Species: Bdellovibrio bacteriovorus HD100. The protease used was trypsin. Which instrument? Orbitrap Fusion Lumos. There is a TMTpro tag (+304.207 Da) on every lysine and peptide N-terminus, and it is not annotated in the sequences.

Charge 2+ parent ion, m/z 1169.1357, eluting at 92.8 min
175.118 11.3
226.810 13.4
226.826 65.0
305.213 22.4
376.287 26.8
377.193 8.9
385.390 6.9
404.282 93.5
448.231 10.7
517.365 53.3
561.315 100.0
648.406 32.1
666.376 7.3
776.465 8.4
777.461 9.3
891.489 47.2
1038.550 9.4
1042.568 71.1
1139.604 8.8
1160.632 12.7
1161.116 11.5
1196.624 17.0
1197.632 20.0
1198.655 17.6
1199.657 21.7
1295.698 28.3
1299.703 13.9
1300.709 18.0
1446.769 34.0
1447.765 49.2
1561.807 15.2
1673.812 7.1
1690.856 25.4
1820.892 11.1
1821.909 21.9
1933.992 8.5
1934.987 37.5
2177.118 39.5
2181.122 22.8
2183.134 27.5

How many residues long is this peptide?
19 residues.

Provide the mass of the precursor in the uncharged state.
The calculation (m/z − 1.00728) × 2 returns 2336.257 Da.

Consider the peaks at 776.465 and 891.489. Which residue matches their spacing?
The spacing of 115.024 matches aspartate (D), whose residue mass is 115.027.

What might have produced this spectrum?
VLMQDFTGVPAVVDLAAMR
Reliability: very strong
Also possible: none in contention

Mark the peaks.
mz,ion
175.118,y(1)+
305.213,intact tag
376.287,a(1)+
377.193,y(3)+
404.282,b(1)+
448.231,y(4)+
517.365,b(2)+
561.315,y(5)+
648.406,b(3)+
776.465,b(4)+
891.489,b(5)+
1038.550,b(6)+
1042.568,y(10)+
1139.604,b(7)+
1196.624,b(8)+
1197.632,b(8)+ iso1
1198.655,y(12)+
1199.657,y(12)+ iso1
1295.698,b(9)+
1299.703,y(13)+
1300.709,y(13)+ iso1
1446.769,y(14)+
1447.765,y(14)+ iso1
1561.807,y(15)+
1820.892,y(17)+
1821.909,y(17)+ iso1
1933.992,y(18)+

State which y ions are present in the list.
y1, y3, y4, y5, y10, y12, y13, y14, y15, y17 and y18.

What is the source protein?
Aconitate hydratase (acnA, Q6MIH9), residues 85 to 103.